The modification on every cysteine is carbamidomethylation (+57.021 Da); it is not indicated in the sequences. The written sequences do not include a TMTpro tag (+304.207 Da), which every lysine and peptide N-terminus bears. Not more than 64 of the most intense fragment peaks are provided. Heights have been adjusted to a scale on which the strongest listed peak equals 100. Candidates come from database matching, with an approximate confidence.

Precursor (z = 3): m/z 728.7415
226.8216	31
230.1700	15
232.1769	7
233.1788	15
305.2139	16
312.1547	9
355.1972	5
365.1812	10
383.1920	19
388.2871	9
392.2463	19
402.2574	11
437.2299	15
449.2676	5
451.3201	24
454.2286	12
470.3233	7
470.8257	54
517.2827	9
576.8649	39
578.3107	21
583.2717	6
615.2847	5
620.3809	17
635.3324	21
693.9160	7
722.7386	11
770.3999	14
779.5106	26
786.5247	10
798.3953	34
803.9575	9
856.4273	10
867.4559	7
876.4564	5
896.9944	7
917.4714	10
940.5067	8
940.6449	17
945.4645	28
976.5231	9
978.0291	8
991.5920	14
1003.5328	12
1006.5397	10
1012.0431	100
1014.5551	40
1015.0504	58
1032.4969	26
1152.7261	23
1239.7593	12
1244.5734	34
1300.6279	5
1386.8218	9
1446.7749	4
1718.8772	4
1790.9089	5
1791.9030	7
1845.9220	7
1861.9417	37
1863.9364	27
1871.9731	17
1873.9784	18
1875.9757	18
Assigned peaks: 451.3201 (y1), 940.6449 (y3), 470.8257 (y3^2+), 1152.7261 (y5), 576.8649 (y5^2+), 1239.7593 (y6), 620.3809 (y6^2+), 1386.8218 (y7), 693.9160 (y7^2+), 803.9575 (y9^2+), 896.9944 (y11^2+), 392.2463 (b1), 449.2676 (b2), 578.3107 (b3), 635.3324 (b4), 798.3953 (b5), 945.4645 (b6), 1032.4969 (b7), 1244.5734 (b9), 867.4559 (b11^2+), 770.3999 (a5), 917.4714 (a6), 722.7386 (parent-18^3+), 305.2139 (tag ion)
Peptide call: SGEGYFSPDGKK
P(correct): 0.99
Monoisotopic mass: 2183.2044 Da; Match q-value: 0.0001; Protein: Component of the Tol biopolymer transport system (Bd2053, Q6MLF8); Protein positions: 64-75; Protein's organism: Bdellovibrio bacteriovorus; Precursor neutral mass: 2183.203 Da

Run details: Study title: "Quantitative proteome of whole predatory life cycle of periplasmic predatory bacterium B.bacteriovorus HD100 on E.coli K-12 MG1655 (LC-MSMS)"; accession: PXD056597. Biological source: Bdellovibrio bacteriovorus HD100. Digest: trypsin. Instrument of acquisition: Orbitrap Fusion Lumos.